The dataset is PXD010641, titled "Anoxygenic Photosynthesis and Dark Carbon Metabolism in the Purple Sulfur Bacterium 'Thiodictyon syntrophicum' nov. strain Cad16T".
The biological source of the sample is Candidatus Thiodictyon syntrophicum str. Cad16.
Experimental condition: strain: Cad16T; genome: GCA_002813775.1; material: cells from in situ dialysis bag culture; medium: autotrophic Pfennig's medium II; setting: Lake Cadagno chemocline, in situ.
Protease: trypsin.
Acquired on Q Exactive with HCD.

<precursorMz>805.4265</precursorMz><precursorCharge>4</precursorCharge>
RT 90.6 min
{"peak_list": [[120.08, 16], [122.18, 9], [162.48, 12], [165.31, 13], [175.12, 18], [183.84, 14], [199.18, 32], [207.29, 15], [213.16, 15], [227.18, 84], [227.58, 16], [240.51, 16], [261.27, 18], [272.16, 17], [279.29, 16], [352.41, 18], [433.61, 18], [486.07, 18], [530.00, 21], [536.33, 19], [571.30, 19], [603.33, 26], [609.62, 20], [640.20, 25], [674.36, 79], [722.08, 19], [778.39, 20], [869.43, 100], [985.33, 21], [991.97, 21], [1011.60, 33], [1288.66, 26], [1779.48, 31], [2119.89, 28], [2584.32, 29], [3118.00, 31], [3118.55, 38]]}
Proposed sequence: LLLSKPDMLLLDEPTNHLDAESVAWLER
Match confidence: 0.90
Chemical formula: C144H232N36O45S
Theoretical neutral mass: 3217.6693 Da
Precursor mass error: +2.4 ppm
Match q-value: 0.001
Species: Candidatus Thiodictyon
Neutral mass: 3217.677 Da
Annotation: y15²⁺ at 869.43, b2 at 227.18, y5 at 674.36, b9 at 1011.60, a2 at 199.18, y11 at 1288.66, y4 at 603.33, y1 at 175.12